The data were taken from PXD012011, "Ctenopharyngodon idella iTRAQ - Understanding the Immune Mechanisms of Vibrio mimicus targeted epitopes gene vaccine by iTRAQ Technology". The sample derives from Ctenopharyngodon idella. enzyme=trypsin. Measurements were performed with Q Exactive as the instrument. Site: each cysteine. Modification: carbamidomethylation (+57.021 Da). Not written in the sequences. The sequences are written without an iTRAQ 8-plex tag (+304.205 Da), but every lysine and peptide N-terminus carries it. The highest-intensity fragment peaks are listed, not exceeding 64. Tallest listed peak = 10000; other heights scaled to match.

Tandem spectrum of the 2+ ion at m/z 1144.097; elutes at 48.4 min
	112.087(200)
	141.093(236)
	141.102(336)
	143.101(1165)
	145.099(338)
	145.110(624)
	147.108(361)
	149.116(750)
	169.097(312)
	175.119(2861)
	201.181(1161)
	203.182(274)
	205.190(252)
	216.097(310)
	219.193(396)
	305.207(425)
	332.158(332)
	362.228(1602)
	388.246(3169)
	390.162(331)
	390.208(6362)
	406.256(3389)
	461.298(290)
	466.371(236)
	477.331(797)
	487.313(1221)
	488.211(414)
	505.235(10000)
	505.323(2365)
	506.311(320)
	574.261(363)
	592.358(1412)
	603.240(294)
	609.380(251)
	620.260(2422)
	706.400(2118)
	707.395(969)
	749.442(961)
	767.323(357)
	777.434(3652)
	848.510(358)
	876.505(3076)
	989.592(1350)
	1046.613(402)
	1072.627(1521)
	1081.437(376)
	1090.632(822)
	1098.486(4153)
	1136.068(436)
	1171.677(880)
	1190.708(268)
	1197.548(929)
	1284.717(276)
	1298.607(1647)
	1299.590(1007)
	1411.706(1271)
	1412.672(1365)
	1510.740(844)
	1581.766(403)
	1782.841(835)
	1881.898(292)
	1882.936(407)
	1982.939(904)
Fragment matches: 175.119 [y_1 +R], 390.208 [y_3 +SQ], 505.235 [y_4 +D], 620.260 [y_5 +N(+0.98)], 767.323 [y_6 +F], 1098.486 [y_9 +PAY], 1197.548 [y_10 +V], 1298.607 [y_11 +T], 1411.706 [y_12 +I], 1510.740 [y_13 +V], 1581.766 [y_14 +A], 1782.841 [y_16 +SN], 1881.898 [y_17 +V], 406.256 [b_1 +T], 505.323 [b_2 +V], 592.358 [b_3 +S], 706.400 [b_4 +N], 777.434 [b_5 +A], 876.505 [b_6 +V], 989.592 [b_7 +I], 1090.632 [b_8 +T], 488.211 [y_4-17], 603.240 [y_5-17], 1081.437 [y_9-17], 487.313 [b_2-18], 1072.627 [b_8-18], 1171.677 [b_9-18], 477.331 [a_2], 749.442 [a_5], 848.510 [a_6], 141.102 [int(PA-28)], 169.097 [int(PA)], 216.097 [int(SQ)], 332.158 [int(PAY)], 112.087 [immonium R-17]
Assignment: TVSNAVITVPAYFN(+0.98)DSQR (0.99)
Monoisotopic mass: 2286.1799 Da; Explained intensity: 76%; Backbone bonds with an ion: 14 of 17; Measured neutral mass: 2286.179 Da